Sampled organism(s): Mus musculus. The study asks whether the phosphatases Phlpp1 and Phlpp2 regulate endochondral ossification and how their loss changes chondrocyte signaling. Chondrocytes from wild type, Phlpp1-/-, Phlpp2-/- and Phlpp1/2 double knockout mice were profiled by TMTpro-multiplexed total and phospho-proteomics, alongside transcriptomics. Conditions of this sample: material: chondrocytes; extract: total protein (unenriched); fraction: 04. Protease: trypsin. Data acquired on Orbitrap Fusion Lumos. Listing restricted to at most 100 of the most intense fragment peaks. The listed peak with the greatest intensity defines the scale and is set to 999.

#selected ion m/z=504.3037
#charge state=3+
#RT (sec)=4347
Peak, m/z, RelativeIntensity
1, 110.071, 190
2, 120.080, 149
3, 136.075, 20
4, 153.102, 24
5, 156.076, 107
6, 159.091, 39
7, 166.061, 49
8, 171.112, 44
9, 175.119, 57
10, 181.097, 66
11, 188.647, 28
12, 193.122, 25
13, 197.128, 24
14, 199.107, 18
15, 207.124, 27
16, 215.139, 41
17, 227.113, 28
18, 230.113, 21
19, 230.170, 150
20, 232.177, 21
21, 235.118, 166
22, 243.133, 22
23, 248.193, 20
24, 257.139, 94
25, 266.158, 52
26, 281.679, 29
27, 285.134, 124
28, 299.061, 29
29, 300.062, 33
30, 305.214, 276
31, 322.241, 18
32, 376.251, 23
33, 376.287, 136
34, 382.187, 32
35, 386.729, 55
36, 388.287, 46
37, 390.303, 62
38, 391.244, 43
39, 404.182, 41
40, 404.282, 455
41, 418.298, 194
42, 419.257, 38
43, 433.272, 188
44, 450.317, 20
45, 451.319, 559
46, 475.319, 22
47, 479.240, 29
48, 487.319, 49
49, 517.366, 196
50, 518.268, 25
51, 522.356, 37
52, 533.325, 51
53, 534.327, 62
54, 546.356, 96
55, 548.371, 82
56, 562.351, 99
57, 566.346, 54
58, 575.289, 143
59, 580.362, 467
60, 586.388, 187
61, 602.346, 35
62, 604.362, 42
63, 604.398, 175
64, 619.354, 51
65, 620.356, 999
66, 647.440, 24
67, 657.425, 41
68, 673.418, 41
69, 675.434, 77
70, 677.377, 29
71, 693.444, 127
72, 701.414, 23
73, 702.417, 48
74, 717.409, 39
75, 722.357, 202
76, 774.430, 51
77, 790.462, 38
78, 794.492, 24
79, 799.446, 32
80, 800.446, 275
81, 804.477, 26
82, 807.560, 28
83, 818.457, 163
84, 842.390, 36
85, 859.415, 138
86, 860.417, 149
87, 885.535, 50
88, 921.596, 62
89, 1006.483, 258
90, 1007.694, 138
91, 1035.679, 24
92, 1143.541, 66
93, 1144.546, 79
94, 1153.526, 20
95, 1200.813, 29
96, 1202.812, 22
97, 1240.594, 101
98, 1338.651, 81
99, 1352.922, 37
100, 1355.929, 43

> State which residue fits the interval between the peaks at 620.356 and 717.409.
Gap 97.053: proline (P), residue mass 97.053.

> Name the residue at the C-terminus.
K, that is, lysine.

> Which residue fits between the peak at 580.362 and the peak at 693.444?
The residue matching the gap of 113.082 is leucine or isoleucine (L/I), residue mass 113.084.

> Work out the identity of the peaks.
451.319 -> y1 +K(tmtpro) | 580.362 -> y2 +E | 693.444 -> y3 +L | 794.492 -> y4 +T | 418.298 -> b1 +(tmtpro)-L | 620.356 -> b3 +SD | 717.409 -> b4 +P | 818.457 -> b5 +T | 562.351 -> y2-H2O | 281.679 -> y2-H2O(2+) | 675.434 -> y3-H2O | 487.319 -> b2-H2O | 602.346 -> b3-H2O | 800.446 -> b5-H2O | 390.303 -> a1 | 790.462 -> a5 | 305.214 -> intact tag

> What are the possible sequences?
(tmtpro)-LSDPTLEK(tmtpro)
How sure: 0.99
Could also be: none in contention

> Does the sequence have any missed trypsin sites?
None.

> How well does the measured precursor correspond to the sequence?
The error is -0.5 ppm, given a calculated m/z of 504.3039.

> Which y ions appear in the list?
y1, y2, y3 and y4.